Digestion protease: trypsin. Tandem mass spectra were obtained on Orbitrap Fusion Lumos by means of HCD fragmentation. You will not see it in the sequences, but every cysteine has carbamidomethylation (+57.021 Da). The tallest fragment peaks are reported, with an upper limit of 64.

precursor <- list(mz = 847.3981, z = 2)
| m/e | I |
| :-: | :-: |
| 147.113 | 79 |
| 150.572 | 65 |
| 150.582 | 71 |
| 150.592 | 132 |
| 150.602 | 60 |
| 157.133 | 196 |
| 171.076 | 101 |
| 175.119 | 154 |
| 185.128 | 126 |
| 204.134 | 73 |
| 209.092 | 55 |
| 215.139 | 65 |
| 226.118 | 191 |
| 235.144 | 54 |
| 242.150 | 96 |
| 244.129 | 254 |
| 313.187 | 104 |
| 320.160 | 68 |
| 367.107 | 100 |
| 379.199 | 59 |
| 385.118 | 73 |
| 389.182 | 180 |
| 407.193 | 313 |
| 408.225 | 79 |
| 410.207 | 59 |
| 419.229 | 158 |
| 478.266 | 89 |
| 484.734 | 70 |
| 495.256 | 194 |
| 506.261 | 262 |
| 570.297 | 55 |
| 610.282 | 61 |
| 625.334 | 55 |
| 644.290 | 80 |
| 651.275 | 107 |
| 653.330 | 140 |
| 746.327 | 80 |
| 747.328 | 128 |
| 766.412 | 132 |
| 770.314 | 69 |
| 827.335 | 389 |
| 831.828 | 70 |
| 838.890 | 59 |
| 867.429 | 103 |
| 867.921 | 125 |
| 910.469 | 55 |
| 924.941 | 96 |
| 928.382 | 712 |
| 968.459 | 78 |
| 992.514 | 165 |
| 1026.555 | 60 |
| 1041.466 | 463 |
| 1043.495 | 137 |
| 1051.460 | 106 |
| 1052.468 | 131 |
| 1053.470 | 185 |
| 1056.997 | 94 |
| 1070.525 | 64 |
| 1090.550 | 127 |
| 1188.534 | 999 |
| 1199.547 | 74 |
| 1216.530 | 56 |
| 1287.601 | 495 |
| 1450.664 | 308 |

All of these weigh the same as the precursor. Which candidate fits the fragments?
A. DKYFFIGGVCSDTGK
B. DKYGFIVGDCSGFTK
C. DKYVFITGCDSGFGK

C (DKYVFITGCDSGFGK). Matched b and y ions per candidate: 6 for A, 5 for B and 18 for C.

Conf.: 99%
Peak identities:
- y11, 1188.53
- y9, 928.38
- y12, 1287.60
- y10, 1041.47
- y8, 827.34
- b3, 407.19
- y13, 1450.66
- b4, 506.26
- b2, 244.13
- y5, 495.26
- b2-H2O, 226.12
- b3-H2O, 389.18
- FITG internal, 419.23
- b5, 653.33
- b6, 766.41
- a4, 478.27
- y1, 147.11
- y4, 408.23
- b10, 1199.55
- y2, 204.13
- y7, 770.31
- IT internal, 215.14
- y6, 610.28
- YVF internal, 410.21
- p-NH3++, 838.89
- a3, 379.20
- a5, 625.33